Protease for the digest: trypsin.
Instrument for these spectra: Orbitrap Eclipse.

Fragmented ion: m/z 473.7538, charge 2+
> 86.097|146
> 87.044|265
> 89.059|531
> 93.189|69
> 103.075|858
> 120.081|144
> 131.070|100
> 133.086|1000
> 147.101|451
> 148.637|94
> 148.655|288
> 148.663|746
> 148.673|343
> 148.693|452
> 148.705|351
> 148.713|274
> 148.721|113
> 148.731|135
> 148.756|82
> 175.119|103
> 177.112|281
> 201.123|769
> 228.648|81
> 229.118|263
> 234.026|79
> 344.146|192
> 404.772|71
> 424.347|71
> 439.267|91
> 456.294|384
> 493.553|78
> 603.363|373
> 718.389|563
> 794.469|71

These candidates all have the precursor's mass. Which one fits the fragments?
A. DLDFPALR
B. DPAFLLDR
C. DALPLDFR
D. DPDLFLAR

Choice A (DLDFPALR). Series b and y, matched ions: 7 for A, 1 for B, 1 for C and 1 for D.

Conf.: confident, 98%
Explained peaks: [(86.097, "L/I immonium"), (120.081, "F immonium"), (175.119, "y1+"), (201.123, "a2+"), (228.648, "y4++"), (229.118, "b2+"), (344.146, "b3+"), (439.267, "y4-NH3+"), (456.294, "y4+"), (603.363, "y5+"), (718.389, "y6+")]